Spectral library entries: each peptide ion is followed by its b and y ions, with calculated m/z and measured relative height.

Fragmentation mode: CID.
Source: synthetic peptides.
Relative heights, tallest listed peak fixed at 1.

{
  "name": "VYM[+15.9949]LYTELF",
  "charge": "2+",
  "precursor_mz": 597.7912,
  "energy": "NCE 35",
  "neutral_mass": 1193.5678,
  "data": [[263.139,0.100,"b2+"],[279.170,0.239,"y2+"],[408.213,0.204,"y3+"],[410.174,0.069,"b3+"],[509.261,1.000,"y4+"],[523.258,0.725,"b4+"],[672.324,0.050,"y5+"],[686.322,0.873,"b5+"],[785.408,0.053,"y6+"],[787.370,0.156,"b6+"],[916.412,0.275,"b7+"],[932.443,0.112,"y7+"],[1029.496,0.640,"b8+"],[1095.507,0.021,"y8+"]]
}

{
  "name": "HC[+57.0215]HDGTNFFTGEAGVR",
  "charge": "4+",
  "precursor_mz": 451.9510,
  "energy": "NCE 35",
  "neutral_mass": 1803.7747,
  "data": [[149.552,0.009,"b2++"],[175.119,0.165,"y1+"],[184.066,0.008,"b4+++"],[201.627,0.157,"y4++"],[203.073,0.025,"b5+++"],[218.082,0.063,"b3++"],[266.148,0.010,"y5++"],[274.187,0.120,"y2+"],[275.595,0.129,"b4++"],[294.659,0.177,"y6++"],[298.097,0.069,"b2+"],[304.106,0.058,"b5++"],[331.209,1.000,"y3+"],[345.182,0.267,"y7++"],[354.630,0.048,"b6++"],[372.815,0.311,"b9+++"],[402.246,0.791,"y4+"],[406.498,0.535,"b10+++"],[425.505,0.257,"b11+++"],[435.156,0.249,"b3+"],[468.519,0.309,"b12+++"],[485.185,0.859,"b8++"],[492.198,0.700,"b13+++"],[492.251,0.700,"y9++"],[503.236,0.021,"y14+++"],[511.205,0.223,"b14+++"],[531.289,0.491,"y5+"],[550.183,0.105,"b4+"],[556.579,0.034,"y15+++"],[558.719,0.744,"b9++"],[588.310,0.400,"y6+"],[609.243,0.638,"b10++"],[637.754,0.269,"b11++"],[685.820,0.032,"y13++"],[689.358,0.325,"y7+"],[702.275,0.516,"b12++"],[708.252,0.003,"b6+"],[737.794,0.036,"b13++"],[754.350,0.033,"y14++"],[815.839,0.005,"b15++"],[822.295,0.004,"b7+"],[836.426,0.018,"y8+"],[969.363,0.019,"b8+"]]
}

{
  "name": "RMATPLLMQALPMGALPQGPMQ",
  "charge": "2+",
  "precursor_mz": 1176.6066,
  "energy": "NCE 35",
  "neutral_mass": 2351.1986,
  "data": [[359.186,0.005,"b3+"],[375.170,0.014,"y3+"],[432.191,0.027,"y4+"],[460.234,0.017,"b4+"],[557.286,0.002,"b5+"],[560.250,0.002,"y5+"],[657.302,0.555,"y6+"],[662.367,0.001,"b12++"],[670.370,0.024,"b6+"],[727.888,0.002,"b13++"],[756.398,0.003,"b14++"],[770.387,0.093,"y7+"],[783.455,0.059,"b7+"],[791.917,0.002,"b15++"],[841.424,0.013,"y8+"],[848.459,0.014,"b16++"],[898.445,0.036,"y9+"],[914.495,0.091,"b8+"],[961.015,0.020,"b18++"],[989.525,0.039,"b19++"],[1029.486,0.019,"y10+"],[1038.052,0.018,"b20++"],[1042.554,0.091,"b9+"],[1103.572,0.221,"b21++"],[1113.591,0.137,"b10+"],[1126.538,0.869,"y11+"],[1226.675,1.000,"b11+"],[1239.622,0.111,"y12+"],[1310.660,0.041,"y13+"],[1323.728,0.014,"b12+"],[1438.718,0.037,"y14+"],[1454.768,0.093,"b13+"],[1511.790,0.025,"b14+"],[1569.759,0.043,"y15+"],[1582.827,0.147,"b15+"],[1682.843,0.015,"y16+"],[1695.911,0.802,"b16+"],[1792.964,0.008,"b17+"],[1892.979,0.038,"y18+"],[1921.022,0.056,"b18+"],[1978.043,0.031,"b19+"],[1994.027,0.011,"y19+"]]
}

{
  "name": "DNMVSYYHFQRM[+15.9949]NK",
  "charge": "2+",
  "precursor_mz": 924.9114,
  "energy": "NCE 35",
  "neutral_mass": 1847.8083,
  "data": [[261.156,0.002,"y2+"],[361.118,0.091,"b3+"],[408.191,0.019,"y3+"],[460.186,0.041,"b4+"],[488.743,0.012,"y7++"],[505.705,0.003,"b8++"],[547.218,0.029,"b5+"],[564.292,0.074,"y4+"],[570.274,0.022,"y8++"],[579.240,0.015,"b9++"],[643.269,0.010,"b10++"],[651.806,0.038,"y9++"],[692.351,0.133,"y5+"],[695.322,0.153,"y10++"],[710.281,0.015,"b6+"],[721.320,0.065,"b11++"],[744.856,0.110,"y11++"],[794.837,0.152,"b12++"],[810.377,0.101,"y12++"],[839.419,0.189,"y6+"],[851.859,0.372,"b13++"],[867.398,1.000,"y13++"],[873.345,0.064,"b7+"],[976.478,0.217,"y7+"],[1010.404,0.183,"b8+"],[1139.542,0.186,"y8+"],[1157.472,0.143,"b9+"],[1285.531,0.145,"b10+"],[1302.605,0.065,"y9+"],[1389.637,0.145,"y10+"],[1441.632,0.076,"b11+"],[1488.705,0.012,"y11+"],[1588.667,0.016,"b12+"],[1619.746,0.003,"y12+"],[1702.710,0.008,"b13+"]]
}

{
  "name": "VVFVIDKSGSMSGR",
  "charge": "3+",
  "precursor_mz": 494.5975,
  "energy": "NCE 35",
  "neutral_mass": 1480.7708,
  "data": [[160.090,0.001,"y3++"],[175.119,0.011,"y1+"],[199.144,0.147,"b2+"],[225.610,0.008,"y4++"],[232.140,0.009,"y2+"],[269.126,0.012,"y5++"],[297.637,0.007,"y6++"],[319.172,0.037,"y3+"],[341.153,0.007,"y7++"],[346.213,0.055,"b3+"],[401.247,0.012,"b7++"],[405.200,0.021,"y8++"],[445.281,0.094,"b4+"],[450.213,0.039,"y4+"],[462.714,0.127,"y9++"],[473.274,0.019,"b9++"],[516.790,0.017,"b10++"],[519.256,0.388,"y10++"],[537.245,0.020,"y5+"],[558.365,0.035,"b5+"],[568.790,0.155,"y11++"],[582.310,0.025,"b11++"],[594.266,0.020,"y6+"],[625.826,0.014,"b12++"],[642.324,1.000,"y12++"],[654.337,0.006,"b13++"],[673.392,0.012,"b6+"],[681.298,0.010,"y7+"],[691.858,0.028,"y13++"],[801.487,0.008,"b7+"],[809.393,0.002,"y8+"],[888.519,0.007,"b8+"],[924.420,0.001,"y9+"],[945.540,0.006,"b9+"],[1032.572,0.004,"b10+"],[1037.504,0.001,"y10+"]]
}

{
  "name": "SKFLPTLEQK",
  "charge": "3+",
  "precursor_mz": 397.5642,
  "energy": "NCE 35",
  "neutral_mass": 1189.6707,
  "data": [[138.089,0.013,"y2++"],[147.113,0.296,"y1+"],[182.105,0.005,"b3++"],[216.134,0.630,"b2+"],[259.153,0.127,"y4++"],[275.171,0.560,"y2+"],[287.173,0.172,"b5++"],[337.697,0.442,"b6++"],[358.203,0.460,"y6++"],[363.203,0.232,"b3+"],[394.239,0.003,"b7++"],[404.214,0.447,"y3+"],[414.745,0.085,"y7++"],[476.287,1.000,"b4+"],[488.279,0.236,"y8++"],[517.298,0.381,"y4+"],[522.790,0.569,"b9++"],[552.327,0.086,"y9++"],[573.340,0.017,"b5+"],[618.346,0.088,"y5+"],[674.387,0.078,"b6+"],[715.398,0.045,"y6+"]]
}

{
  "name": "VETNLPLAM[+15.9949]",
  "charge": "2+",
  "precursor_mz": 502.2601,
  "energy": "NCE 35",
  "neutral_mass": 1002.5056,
  "data": [[166.053,0.045,"y1+"],[229.118,0.013,"b2+"],[237.090,0.014,"y2+"],[330.166,0.016,"b3+"],[350.174,0.014,"y3+"],[447.227,1.000,"y4+"],[557.293,0.967,"b5+"],[560.311,0.016,"y5+"],[654.346,0.011,"b6+"],[674.354,0.008,"y6+"],[767.430,0.017,"b7+"],[775.402,0.012,"y7+"],[838.467,0.049,"b8+"]]
}

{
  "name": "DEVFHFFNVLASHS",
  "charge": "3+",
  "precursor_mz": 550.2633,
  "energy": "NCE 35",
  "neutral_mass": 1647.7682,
  "data": [[201.093,0.001,"y4++"],[243.109,0.029,"y2+"],[245.077,0.115,"b2+"],[257.635,0.101,"y5++"],[307.169,0.034,"y6++"],[314.640,0.004,"b5++"],[330.141,0.230,"y3+"],[344.145,0.038,"b3+"],[364.190,0.024,"y7++"],[388.174,0.002,"b6++"],[401.178,0.654,"y4+"],[437.725,0.018,"y8++"],[461.708,0.029,"b7++"],[491.214,0.009,"b4+"],[511.259,0.041,"y9++"],[514.262,0.857,"y5+"],[518.730,0.155,"b8++"],[568.264,1.000,"b9++"],[579.788,0.036,"y10++"],[613.330,0.097,"y6+"],[624.806,0.593,"b10++"],[628.273,0.014,"b5+"],[653.322,0.270,"y11++"],[660.325,0.447,"b11++"],[702.857,0.591,"y12++"],[703.841,0.151,"b12++"],[727.373,0.063,"y7+"],[767.378,0.003,"y13++"],[772.370,0.038,"b13++"],[775.341,0.012,"b6+"],[874.442,0.005,"y8+"],[922.409,0.034,"b7+"],[1021.510,0.006,"y9+"],[1036.452,0.114,"b8+"],[1135.521,0.130,"b9+"],[1248.605,0.001,"b10+"]]
}

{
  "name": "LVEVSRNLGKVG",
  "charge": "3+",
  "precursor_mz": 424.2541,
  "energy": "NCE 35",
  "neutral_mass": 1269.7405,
  "data": [[152.105,0.001,"y3++"],[175.108,0.003,"y2+"],[213.160,0.128,"b2+"],[237.158,0.001,"y5++"],[294.179,0.001,"y6++"],[303.203,0.001,"y3+"],[342.202,0.039,"b3+"],[360.224,0.021,"y4+"],[372.230,0.010,"y7++"],[399.727,0.007,"b7++"],[415.746,0.031,"y8++"],[441.271,0.005,"b4+"],[456.269,0.013,"b8++"],[465.280,0.078,"y9++"],[473.308,0.005,"y5+"],[484.780,0.001,"b9++"],[528.303,0.002,"b5+"],[529.801,1.000,"y10++"],[548.827,0.001,"b10++"],[579.336,0.103,"y11++"],[587.351,0.016,"y6+"],[598.362,0.001,"b11++"],[684.404,0.001,"b6+"],[743.452,0.001,"y7+"],[798.447,0.002,"b7+"],[830.484,0.001,"y8+"],[911.531,0.001,"b8+"],[929.553,0.001,"y9+"],[968.552,0.001,"b9+"]]
}

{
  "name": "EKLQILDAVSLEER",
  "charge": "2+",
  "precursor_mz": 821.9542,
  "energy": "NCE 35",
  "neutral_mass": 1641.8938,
  "data": [[258.145,0.031,"b2+"],[304.162,0.102,"y2+"],[371.229,0.136,"b3+"],[420.745,0.004,"b7++"],[433.204,0.084,"y3+"],[456.263,0.006,"b8++"],[499.287,0.034,"b4+"],[505.798,0.003,"b9++"],[516.272,0.002,"y9++"],[546.288,0.085,"y4+"],[549.314,0.016,"b10++"],[612.372,0.094,"b5+"],[633.320,0.502,"y5+"],[636.843,0.008,"y11++"],[670.377,0.006,"b12++"],[693.385,0.020,"y12++"],[725.456,0.091,"b6+"],[732.389,0.203,"y6+"],[757.433,0.146,"y13++"],[803.426,0.574,"y7+"],[840.483,0.138,"b7+"],[911.520,0.059,"b8+"],[918.453,0.661,"y8+"],[1010.588,0.181,"b9+"],[1031.537,1.000,"y9+"],[1097.620,0.045,"b10+"],[1144.621,0.511,"y10+"],[1210.704,0.042,"b11+"],[1272.679,0.290,"y11+"],[1339.747,0.071,"b12+"],[1385.763,0.292,"y12+"],[1468.789,0.027,"b13+"],[1513.858,0.003,"y13+"]]
}